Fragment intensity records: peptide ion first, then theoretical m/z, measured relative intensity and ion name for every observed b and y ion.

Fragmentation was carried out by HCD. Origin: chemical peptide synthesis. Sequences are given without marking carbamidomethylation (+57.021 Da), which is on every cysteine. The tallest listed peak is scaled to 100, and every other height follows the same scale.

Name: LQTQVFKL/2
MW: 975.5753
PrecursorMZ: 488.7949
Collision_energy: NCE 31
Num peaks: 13
132.102 13 y1
242.150 65 b2
260.197 77 y2
343.198 7 b3
407.265 49 y3
423.248 18 b7²⁺
432.253 5 y7²⁺
506.334 23 y4
570.325 6 b5
634.392 11 y5
735.440 100 y6
845.488 7 b7
863.499 24 y7

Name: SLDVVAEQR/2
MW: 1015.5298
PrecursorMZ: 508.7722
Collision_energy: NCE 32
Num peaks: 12
175.119 9 y1
201.123 44 b2
301.666 1 y5²⁺
303.178 26 y2
316.150 82 b3
415.219 14 b4
432.220 12 y3
503.257 66 y4
514.287 1 b5
602.326 90 y5
701.394 35 y6
816.421 100 y7

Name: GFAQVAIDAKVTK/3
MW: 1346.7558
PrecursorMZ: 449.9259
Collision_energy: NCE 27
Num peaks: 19
147.113 8 y1
205.097 82 b2
248.160 14 y2
273.684 21 y5²⁺
276.134 19 b3
331.198 9 y6²⁺
347.229 10 y3
387.740 26 y7²⁺
404.193 4 b4
423.258 49 y8²⁺
472.792 68 y9²⁺
475.324 7 y4
536.822 22 y10²⁺
546.361 26 y5
572.340 90 y11²⁺
661.388 80 y6
774.472 54 y7
845.509 100 y8
944.578 68 y9

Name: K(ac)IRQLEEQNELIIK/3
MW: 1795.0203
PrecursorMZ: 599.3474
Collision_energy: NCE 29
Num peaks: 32
147.113 46 y1
220.653 2 b3²⁺
260.197 58 y2
284.197 12 b2
284.682 47 b4²⁺
341.224 33 b5²⁺
365.229 1 y6²⁺
373.281 28 y3
405.745 71 b6²⁺
429.258 5 y7²⁺
440.298 16 b3
470.267 46 b7²⁺
486.365 30 y4
534.296 11 b8²⁺
568.357 85 b4
591.317 19 b9²⁺
615.408 30 y5
655.839 46 b10²⁺
681.441 92 b5
712.381 12 b11²⁺
729.451 83 y6
756.923 33 y12²⁺
810.483 100 b6
813.465 7 y13²⁺
857.509 46 y7
939.526 52 b7
986.552 63 y8
1067.584 11 b8
1115.594 20 y9
1181.627 2 b9
1310.670 2 b10
1423.754 2 b11

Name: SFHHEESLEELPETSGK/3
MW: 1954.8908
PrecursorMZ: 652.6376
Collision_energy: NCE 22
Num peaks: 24
291.166 2 y3
309.658 19 y6²⁺
366.200 5 y7²⁺
384.159 3 b6²⁺
392.214 3 y4
427.675 5 b7²⁺
430.722 1 y8²⁺
484.217 12 b8²⁺
495.243 2 y9²⁺
521.257 2 y5
548.738 38 b9²⁺
551.785 2 y10²⁺
613.260 93 b10²⁺
618.309 100 y6
669.802 50 b11²⁺
731.393 14 y7
767.311 3 b6
854.343 6 b7
860.436 19 y8
967.427 5 b8
989.479 11 y9
1096.469 4 b9
1225.512 10 b10
1338.596 4 b11

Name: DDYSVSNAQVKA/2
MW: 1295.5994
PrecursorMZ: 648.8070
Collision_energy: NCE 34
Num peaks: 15
218.150 66 y2
231.061 57 b2
317.218 27 y3
394.124 31 b3
445.277 14 y4
481.157 21 b4
516.314 18 y5
580.225 1 b5
630.357 17 y6
667.257 1 b6
717.389 100 y7
816.457 49 y8
852.337 5 b8
903.489 70 y9
1066.553 9 y10

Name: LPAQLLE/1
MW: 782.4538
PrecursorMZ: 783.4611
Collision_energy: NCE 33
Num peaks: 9
148.060 3 y1
211.144 12 b2
261.145 7 y2
282.181 13 b3
410.240 100 b4
502.287 3 y4
523.324 50 b5
636.408 9 b6
670.377 10 y6

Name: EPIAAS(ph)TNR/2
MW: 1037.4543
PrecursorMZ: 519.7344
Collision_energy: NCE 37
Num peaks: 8
175.119 100 y1
227.103 32 b2
289.162 47 y2
390.210 83 y3
557.208 61 y4
628.245 19 y5
699.282 91 y6
812.366 22 y7